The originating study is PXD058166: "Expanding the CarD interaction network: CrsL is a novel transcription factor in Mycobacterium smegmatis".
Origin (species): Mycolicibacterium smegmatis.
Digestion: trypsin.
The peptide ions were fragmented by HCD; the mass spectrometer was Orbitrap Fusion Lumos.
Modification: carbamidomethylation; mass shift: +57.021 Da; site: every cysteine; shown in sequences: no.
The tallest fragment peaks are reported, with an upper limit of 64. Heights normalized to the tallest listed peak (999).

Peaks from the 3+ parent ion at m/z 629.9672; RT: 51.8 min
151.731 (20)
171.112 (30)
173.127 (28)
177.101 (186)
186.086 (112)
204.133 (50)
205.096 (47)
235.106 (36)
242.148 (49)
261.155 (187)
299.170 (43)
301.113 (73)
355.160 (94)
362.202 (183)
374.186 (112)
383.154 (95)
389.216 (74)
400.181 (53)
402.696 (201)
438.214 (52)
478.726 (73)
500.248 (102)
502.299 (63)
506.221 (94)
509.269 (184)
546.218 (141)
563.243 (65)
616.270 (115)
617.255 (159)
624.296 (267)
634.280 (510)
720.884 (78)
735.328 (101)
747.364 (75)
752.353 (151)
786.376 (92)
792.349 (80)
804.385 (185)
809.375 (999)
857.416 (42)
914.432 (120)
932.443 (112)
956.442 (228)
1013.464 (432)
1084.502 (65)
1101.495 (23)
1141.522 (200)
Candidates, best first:
* QGDVYAIGAGFGQDFTGGK - 99%
PTMs: none
Elemental formula: C84H122N22O28
Monoisotopic mass: 1886.8799 Da
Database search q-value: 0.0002
Protein's organism: Mycolicibacterium smegmatis
Stretches of unproven order: Q1-G2, G18-K19
Labelled peaks:
| m/z | ion |
|---|---|
| 809.375 | y8 |
| 634.280 | b6 |
| 1013.464 | y10 |
| 624.296 | y6 |
| 956.442 | y9 |
| 1141.522 | y12 |
| 261.155 | y3 |
| 177.101 | int(GF-CO) |
| 804.385 | b8 |
| 509.269 | y5 |
| 362.202 | y4 |
| 617.255 | b6-NH3 |
| 752.353 | y7 |
| 546.218 | b5-NH3 |
| 914.432 | b10-H2O |
| 616.270 | b6-H2O |
| 932.443 | b10 |
| 186.086 | b2 |
| 735.328 | y7-NH3 |
| 383.154 | b4-NH3 |
| 786.376 | b8-H2O |
| 792.349 | y8-NH3 |
| 747.364 | b7 |
| 301.113 | b3 |
| 478.726 | y9++ |
| 563.243 | b5 |
| 1084.502 | y11 |
| 400.181 | b4 |
| 204.133 | y2 |
| 242.148 | int(AIG) |
| 205.096 | int(GF) |
| 299.170 | int(IGAG) |
| 857.416 | b9-H2O |
| 235.106 | int(YA) |
| 171.112 | int(IG) |